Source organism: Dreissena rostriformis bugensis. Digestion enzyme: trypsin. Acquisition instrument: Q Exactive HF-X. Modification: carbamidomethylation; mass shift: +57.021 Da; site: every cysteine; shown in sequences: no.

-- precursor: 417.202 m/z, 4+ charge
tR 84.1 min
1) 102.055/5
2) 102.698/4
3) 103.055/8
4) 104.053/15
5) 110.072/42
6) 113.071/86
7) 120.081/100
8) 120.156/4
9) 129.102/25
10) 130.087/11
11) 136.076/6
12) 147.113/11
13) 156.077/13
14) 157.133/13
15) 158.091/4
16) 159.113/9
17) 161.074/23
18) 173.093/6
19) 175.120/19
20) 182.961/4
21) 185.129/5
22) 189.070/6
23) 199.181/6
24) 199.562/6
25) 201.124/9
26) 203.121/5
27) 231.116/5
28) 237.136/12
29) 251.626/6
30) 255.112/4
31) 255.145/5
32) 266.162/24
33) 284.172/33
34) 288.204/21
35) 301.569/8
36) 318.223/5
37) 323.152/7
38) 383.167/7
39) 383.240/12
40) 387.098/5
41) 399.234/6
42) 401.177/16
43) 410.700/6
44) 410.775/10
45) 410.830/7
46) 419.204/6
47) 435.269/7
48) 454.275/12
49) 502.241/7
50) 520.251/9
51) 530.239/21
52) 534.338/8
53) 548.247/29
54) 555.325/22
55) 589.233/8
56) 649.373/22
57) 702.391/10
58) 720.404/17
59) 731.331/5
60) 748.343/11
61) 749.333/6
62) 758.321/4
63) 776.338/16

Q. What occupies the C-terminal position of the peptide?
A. K, lysine.

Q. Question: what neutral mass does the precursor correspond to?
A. Applying (m/z − 1.00728) × 4 yields 1664.779 Da.

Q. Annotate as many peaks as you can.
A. 147.113 = y(1), 284.172 = y(2), 383.240 = y(3), 454.275 = y(4), 555.325 = y(5), 702.391 = y(6), 189.070 = b(2), 589.233 = b(5), 129.102 = y(1)-H2O, 130.087 = y(1)-NH3, 266.162 = y(2)-H2O, 161.074 = a(2), 383.167 = internal-EDR-H2O, 401.177 = internal-EDR, 419.204 = internal-DRF, 548.247 = internal-EDRF, 102.055 = immonium E, 104.053 = immonium M, 110.072 = immonium H, 120.081 = immonium F

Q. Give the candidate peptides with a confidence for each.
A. GMEDRFPMFTAVHK
Reliability: confident, 99%
Alternatives: none

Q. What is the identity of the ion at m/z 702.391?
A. That's y(6) at m/z 702.391, in other words the last 6 residues (FTAVHK), charge 1+.

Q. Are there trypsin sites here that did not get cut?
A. After R5; 1 in total.

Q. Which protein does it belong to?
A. Glycerol-3-phosphate dehydrogenase [NAD(+)] (DPMN_078479, A0A9D4BQ97, Dreissena polymorpha), residues 315 to 328.

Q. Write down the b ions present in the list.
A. b2 and b5.